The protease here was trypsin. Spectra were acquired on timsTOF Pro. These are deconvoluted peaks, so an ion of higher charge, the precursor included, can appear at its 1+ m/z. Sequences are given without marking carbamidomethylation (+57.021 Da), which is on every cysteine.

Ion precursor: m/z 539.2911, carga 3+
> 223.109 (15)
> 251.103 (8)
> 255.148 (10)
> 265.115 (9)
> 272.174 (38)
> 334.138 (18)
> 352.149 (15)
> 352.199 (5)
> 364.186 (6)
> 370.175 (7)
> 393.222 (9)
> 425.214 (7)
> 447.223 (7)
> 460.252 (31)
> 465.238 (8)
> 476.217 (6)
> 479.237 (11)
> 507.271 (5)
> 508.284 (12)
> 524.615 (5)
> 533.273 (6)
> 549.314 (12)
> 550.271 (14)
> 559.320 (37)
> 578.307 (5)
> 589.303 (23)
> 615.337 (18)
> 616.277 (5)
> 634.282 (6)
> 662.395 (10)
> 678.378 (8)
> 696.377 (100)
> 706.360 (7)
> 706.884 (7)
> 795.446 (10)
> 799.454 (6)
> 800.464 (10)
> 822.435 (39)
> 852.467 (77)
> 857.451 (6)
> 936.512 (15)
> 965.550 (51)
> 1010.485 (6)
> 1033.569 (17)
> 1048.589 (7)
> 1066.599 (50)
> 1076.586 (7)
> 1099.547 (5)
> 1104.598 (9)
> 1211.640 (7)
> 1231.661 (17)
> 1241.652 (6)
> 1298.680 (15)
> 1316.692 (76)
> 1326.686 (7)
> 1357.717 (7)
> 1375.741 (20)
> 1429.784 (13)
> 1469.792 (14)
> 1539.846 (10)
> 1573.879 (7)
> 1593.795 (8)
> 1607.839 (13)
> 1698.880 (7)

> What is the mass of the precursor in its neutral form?
1614.851 Da, the result of (m/z minus 1.00728) times 3.

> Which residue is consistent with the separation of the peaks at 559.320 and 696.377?
They sit 137.057 apart, and that matches histidine (H) (residue mass 137.059).

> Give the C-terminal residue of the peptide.
That is lysine (K).

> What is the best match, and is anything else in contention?
WLSYTLGVHVNQAK
How sure: 99%

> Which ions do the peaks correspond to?
460.252 y4, 559.320 y5, 696.377 y6, 795.446 y7, 852.467 y8, 965.550 y9, 1066.599 y10, 615.337 y11^2, 1316.692 y12, 1429.784 y13, 550.271 b4, 1048.589 y10-18, 1211.640 y11-18, 1298.680 y12-18, 706.884 y13-17^2, 272.174 a2, 223.109 int. SY-28, 251.103 int. SY, 334.138 int. SYT-18, 352.149 int. SYT, 364.186 int. LSY, 393.222 int. GVHV, 465.238 int. LSYT, 479.237 int. HVNQ

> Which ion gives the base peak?
The peak at m/z 696.377 is y6: the last 6 residues (HVNQAK), charge 1+.

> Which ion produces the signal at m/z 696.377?
m/z 696.377 is due to y6, that is, the last 6 residues (HVNQAK), charge 1+.